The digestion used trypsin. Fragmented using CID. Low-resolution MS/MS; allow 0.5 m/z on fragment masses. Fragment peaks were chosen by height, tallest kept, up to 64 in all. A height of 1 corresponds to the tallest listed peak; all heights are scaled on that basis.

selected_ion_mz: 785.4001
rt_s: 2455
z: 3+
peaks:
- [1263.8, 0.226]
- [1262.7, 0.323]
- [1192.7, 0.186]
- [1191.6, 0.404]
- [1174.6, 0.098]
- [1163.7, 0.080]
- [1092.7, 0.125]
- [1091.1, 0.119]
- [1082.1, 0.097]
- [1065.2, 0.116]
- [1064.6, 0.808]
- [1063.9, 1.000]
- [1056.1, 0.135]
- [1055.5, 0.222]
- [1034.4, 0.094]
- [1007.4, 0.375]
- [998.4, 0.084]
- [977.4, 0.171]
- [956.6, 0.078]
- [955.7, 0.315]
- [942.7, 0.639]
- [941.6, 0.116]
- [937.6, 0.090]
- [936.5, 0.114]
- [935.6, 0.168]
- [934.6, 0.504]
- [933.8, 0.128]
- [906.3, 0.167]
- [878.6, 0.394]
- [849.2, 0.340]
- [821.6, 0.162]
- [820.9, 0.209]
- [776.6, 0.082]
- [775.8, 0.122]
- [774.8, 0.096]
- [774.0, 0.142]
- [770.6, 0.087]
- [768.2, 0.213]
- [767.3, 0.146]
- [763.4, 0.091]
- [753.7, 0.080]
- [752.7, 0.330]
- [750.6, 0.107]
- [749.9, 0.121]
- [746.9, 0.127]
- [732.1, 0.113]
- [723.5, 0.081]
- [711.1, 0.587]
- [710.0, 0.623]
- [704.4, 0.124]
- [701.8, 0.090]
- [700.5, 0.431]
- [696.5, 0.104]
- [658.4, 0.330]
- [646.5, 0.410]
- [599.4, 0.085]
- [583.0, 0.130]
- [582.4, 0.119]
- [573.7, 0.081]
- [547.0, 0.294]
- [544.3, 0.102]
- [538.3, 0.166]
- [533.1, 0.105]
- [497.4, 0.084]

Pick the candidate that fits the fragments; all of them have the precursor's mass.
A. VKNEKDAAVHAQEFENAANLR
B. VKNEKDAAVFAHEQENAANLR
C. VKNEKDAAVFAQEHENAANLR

A - VKNEKDAAVHAQEFENAANLR.

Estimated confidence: 99%
Fragment matches: {"547.0": "b10^2", "582.4": "b11^2 or b5-17", "599.4": "b5", "646.5": "b12^2", "658.4": "y6", "696.5": "b6-18", "700.5": "y12^2", "710.0": "y19^3", "752.7": "y20^3", "849.2": "b15^2", "878.6": "y16^2", "906.3": "b16^2", "934.6": "y8", "935.6": "y8 13C", "941.6": "b17^2", "942.7": "y17^2", "955.7": "b9", "956.6": "b9 13C", "977.4": "b18^2", "1007.4": "y18^2", "1034.4": "b19^2", "1092.7": "b10", "1163.7": "b11", "1174.6": "y10-17", "1191.6": "y10", "1192.7": "y10 13C", "1262.7": "y11", "1263.8": "y11 13C"}